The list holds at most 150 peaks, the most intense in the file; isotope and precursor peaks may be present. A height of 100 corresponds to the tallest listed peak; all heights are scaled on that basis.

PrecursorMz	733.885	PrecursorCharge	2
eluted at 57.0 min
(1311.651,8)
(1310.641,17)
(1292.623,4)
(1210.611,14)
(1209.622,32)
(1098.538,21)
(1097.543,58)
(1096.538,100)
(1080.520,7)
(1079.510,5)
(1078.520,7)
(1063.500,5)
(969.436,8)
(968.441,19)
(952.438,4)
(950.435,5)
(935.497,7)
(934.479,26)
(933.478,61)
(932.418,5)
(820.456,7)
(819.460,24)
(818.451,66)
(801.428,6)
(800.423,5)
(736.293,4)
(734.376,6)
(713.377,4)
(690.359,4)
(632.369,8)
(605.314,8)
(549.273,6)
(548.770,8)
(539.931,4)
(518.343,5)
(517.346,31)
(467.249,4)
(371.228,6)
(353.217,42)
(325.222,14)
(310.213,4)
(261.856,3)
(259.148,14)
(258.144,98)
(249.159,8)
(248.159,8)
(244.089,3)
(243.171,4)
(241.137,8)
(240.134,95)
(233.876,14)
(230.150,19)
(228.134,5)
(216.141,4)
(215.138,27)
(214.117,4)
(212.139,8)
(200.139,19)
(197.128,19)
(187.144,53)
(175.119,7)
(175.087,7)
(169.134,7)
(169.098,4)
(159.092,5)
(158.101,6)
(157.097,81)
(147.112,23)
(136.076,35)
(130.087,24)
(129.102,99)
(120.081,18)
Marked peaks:
147.112,y1 +K
248.159,y2 +T
517.346,y4 +RL
632.369,y5 +D
818.451,y6 +W
933.478,y7 +D
467.249,y7^2+
1096.538,y8 +Y
548.770,y8^2+
1209.622,y9 +I
605.314,y9^2+
157.097,b1 +[+43.0058]-L
258.144,b2 +T
371.228,b3 +I
950.435,b7
130.087,y1-17
801.428,y6-17
1078.520,y8-18
1079.510,y8-17
240.134,b2-18
353.217,b3-18
932.418,b7-18
129.102,a1
230.150,a2
187.144,TI-28 internal
197.128,TI-18 internal
215.138,TI internal
136.076,imm. Y
159.092,imm. W
158.101,b1 iso1
216.141,TI internal iso1
241.137,b2-18 iso1
259.148,b2 iso1
549.273,y8^2+ iso1
819.460,y6 iso1
934.479,y7 iso1
1097.543,y8 iso1
1098.538,y8 iso2
Top hit: [+43.0058]-LTIYDWDRLTK [99%]
Molecular formula: C67H103N17O20
Calculated mass: 1465.7565 Da
Matched intensity: 82%
Backbone bonds with an ion: 9 of 10
Neutral mass: 1465.755 Da

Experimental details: Derived from Homo sapiens. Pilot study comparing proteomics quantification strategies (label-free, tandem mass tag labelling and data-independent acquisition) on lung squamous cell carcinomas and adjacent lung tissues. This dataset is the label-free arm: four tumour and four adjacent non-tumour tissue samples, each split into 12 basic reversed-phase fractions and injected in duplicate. Conditions of this sample: material: lung tissue; clinical group: lung squamous cell carcinoma tumor; method: label-free LC-MS/MS, Q Exactive, basic reversed-phase fractionation; fraction: bRPLC fraction 07. Proteins were digested with trypsin. Fragmentation by HCD.